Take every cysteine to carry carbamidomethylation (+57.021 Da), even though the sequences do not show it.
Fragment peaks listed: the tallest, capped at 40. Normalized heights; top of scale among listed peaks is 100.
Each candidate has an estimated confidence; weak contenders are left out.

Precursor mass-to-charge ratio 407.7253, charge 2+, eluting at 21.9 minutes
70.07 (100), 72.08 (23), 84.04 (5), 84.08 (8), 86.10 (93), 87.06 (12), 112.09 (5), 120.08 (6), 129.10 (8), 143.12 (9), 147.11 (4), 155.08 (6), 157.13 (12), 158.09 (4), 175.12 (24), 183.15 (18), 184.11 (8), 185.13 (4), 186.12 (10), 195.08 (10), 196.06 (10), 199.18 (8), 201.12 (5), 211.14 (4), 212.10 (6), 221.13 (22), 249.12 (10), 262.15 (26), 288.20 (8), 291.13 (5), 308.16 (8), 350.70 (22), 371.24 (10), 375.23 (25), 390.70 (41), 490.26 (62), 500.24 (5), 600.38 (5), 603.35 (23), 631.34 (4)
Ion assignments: immonium P = 70.07, immonium L/I = 86.10, a1 = 87.06, immonium R-NH3 = 112.09, y1-NH3 = 158.09, y1 = 175.12, internal PL-CO = 183.15, a2 = 184.11, b2-NH3 = 195.08, internal LS = 201.12, internal PL = 211.14, b2 = 212.10, y2 = 262.15, b3-NH3 = 308.16, y6²⁺ = 350.70, y3 = 375.23, y4 = 490.26, y5 = 603.35
Possible sequences:
1. NPLDLSR 99%
Modified residues: none
Elemental formula: C34H59N11O12
Explained intensity: 67%
Backbone bonds with an ion: 6 of 6
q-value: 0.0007
Source protein: Glutamyl-tRNA(Gln) amidotransferase subunit A (gatA, B5Y6V0)
Protein's organism: Coprothermobacter proteolyticus
Observed mass: 813.436 Da

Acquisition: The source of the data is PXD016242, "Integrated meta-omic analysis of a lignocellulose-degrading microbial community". Experimental condition: organism: SEM1b microbial consortium (Ruminiclostridium thermocellum, Coprothermobacter proteolyticus, Methanothermobacter thermautotrophicus and others); material: cells from culture; medium: spruce cellulose medium; time: 23 h. The protease here was trypsin. Recorded with HCD fragmentation (instrument: Q Exactive).